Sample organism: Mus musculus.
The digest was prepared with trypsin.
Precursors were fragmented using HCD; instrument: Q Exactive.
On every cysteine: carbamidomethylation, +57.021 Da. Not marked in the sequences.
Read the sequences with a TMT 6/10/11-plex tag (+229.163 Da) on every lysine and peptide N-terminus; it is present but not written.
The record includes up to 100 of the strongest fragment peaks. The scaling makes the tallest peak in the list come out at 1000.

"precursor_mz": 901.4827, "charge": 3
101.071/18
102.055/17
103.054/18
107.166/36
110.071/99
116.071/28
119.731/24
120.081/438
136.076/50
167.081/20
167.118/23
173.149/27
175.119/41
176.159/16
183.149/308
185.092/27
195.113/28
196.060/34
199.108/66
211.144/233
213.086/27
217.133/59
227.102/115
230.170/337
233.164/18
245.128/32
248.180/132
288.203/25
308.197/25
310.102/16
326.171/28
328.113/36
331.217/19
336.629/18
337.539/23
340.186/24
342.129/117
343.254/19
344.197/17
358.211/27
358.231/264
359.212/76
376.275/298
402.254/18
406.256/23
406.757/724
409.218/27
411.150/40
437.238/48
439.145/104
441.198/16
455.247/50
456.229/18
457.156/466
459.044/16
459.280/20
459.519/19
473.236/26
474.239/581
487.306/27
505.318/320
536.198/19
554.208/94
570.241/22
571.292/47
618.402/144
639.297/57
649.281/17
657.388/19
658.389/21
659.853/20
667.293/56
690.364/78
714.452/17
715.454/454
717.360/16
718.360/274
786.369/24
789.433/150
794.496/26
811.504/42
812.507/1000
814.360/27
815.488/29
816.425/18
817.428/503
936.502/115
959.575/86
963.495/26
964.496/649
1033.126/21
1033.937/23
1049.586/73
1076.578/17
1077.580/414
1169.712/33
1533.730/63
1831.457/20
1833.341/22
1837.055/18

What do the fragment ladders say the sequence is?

The precursor is at m/z 901.4827, its charge is 3+, and its neutral mass is 2701.426 Da.

y fragments, read from the C-terminus, starting with one water and one proton (19.018):
y1 376.275: +357.257 = K(+229.16)
y2 505.318: +129.043 = E
y3 618.402: +113.084 = L/I
y4 715.454: +97.052 = P
y5 812.507: +97.053 = P
y6 959.575: +147.068 = F
y8 1169.712: +210.137 = a gap that fits L/I + P (order open)
Mass difference, last y ion to MH+: 1532.72 = a gap that this step does not resolve

b ladder, starting at 1.007 for a proton, read from the N-terminus:
b1 359.212: +358.205 = E with the terminal +229.16
b2 474.239: +115.027 = D
b3 571.292: +97.053 = P
b4 718.360: +147.068 = F
b5 817.428: +99.068 = V
b6 964.496: +147.068 = F
b7 1077.580: +113.084 = L/I
b ion 1533.730: +456.150 = a gap that this step does not resolve

Together the steps give EDPFVFL(456.150 Da)(210.137 Da)FPPLEK, with each open stretch written as its mass. I and L are not distinguished.

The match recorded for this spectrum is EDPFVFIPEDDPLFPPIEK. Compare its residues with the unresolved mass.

PEDD accounts for the 456.150 gap (calc. 456.149).
PL accounts for the 210.137 gap (calc. 210.137).
The peptide's calculated mass is 2701.430 Da.

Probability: 0.99
Ion assignments: 376.275 y1 | 505.318 y2 | 618.402 y3 | 715.454 y4 | 358.231 y4^2 | 812.507 y5 | 406.757 y5^2 | 959.575 y6 | 1169.712 y8 | 359.212 b1 | 474.239 b2 | 571.292 b3 | 718.360 b4 | 817.428 b5 | 964.496 b6 | 1077.580 b7 | 1533.730 b11 | 487.306 y2-H2O | 794.496 y5-H2O | 456.229 b2-H2O | 331.217 a1 | 690.364 a4 | 789.433 a5 | 936.502 a6 | 1049.586 a7 | 167.118 internal PP-CO | 183.149 internal IP-CO | 185.092 internal DP-CO | 195.113 internal PP | 199.108 internal PE-CO | 211.144 internal IP | 213.086 internal DP | 217.133 internal PF-CO | 227.102 internal PE | 245.128 internal PF | 308.197 internal PPI | 326.171 internal DPL | 328.113 internal DDP | 340.186 internal IPE | 342.129 internal PED | 344.197 internal PFV | 358.211 internal FIP | 437.238 internal PPIE | 441.198 internal DDPL | 457.156 internal PEDD | 473.236 internal DPLF | 554.208 internal PEDDP | 667.293 internal PEDDPL | 102.055 immonium E | 120.081 immonium F | 230.170 intact tag